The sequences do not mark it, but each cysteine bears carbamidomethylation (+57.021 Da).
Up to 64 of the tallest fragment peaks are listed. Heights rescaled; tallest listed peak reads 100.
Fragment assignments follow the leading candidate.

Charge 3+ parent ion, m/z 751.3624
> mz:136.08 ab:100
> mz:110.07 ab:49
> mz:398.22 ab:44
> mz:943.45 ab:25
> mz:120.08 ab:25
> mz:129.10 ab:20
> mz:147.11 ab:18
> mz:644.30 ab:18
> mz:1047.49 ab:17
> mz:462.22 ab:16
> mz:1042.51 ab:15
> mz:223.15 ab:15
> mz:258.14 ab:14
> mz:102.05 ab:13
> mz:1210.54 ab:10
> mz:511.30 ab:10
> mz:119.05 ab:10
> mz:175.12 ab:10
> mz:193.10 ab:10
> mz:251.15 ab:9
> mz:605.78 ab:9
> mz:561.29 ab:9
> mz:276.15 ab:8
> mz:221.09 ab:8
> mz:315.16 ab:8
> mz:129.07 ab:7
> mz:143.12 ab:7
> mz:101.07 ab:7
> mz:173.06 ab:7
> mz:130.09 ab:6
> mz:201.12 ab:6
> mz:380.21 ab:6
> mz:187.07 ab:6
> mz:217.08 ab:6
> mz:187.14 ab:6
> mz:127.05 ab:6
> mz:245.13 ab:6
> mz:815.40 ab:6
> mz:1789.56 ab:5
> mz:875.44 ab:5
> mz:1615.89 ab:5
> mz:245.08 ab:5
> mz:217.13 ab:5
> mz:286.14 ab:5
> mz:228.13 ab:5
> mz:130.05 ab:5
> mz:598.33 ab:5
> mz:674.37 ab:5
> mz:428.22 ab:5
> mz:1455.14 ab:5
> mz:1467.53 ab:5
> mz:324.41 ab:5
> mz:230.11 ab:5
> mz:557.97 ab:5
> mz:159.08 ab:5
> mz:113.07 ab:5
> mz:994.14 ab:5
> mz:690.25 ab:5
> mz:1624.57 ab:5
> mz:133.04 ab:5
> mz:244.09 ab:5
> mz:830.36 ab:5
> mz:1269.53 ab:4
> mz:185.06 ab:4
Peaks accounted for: 136.08 [imm(Y)], 110.07 [imm(H)], 398.22 [b3], 943.45 [b8], 120.08 [imm(F)], 129.10 [y1-H2O], 147.11 [y1], 1047.49 [y10], 462.22 [y4], 1042.51 [b9], 223.15 [internal LH-CO], 258.14 [y2-H2O], 102.05 [imm(E)], 1210.54 [y11], 511.30 [b4], 193.10 [internal YG-CO], 251.15 [internal LH], 605.78 [y11++], 561.29 [y5], 276.15 [y2], 221.09 [internal YG], 315.16 [internal SNL], 173.06 [internal GD], 130.09 [y1-NH3], 201.12 [internal IS], 380.21 [b3-H2O], 187.07 [internal AD], 217.08 [internal TD], 875.44 [y8], 245.08 [internal DE], 286.14 [internal VAD], 228.13 [internal NL], 598.33 [b5], 674.37 [y6], 159.08 [internal AD-CO]
Proposed sequence: FLHISTDEVYGDSNLVADEK
Conf.: very strong
Monoisotopic mass: 2251.0645 Da
Error: +0.4 ppm
Explained intensity: 75%
Observed mass: 2251.065 Da
Order taken from the database: F1-H3, T6-E8, G11-D12, S13-N14, A17-D18

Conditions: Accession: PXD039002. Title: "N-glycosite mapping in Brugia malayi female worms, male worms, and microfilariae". The sample derives from Brugia malayi. Recorded for this sample: material: whole worms; time: adult male; treatment: PNGase F deglycosylation in 18O water; extract: total tryptic peptides (no enrichment). Digested with trypsin. Instrument of acquisition: Q Exactive.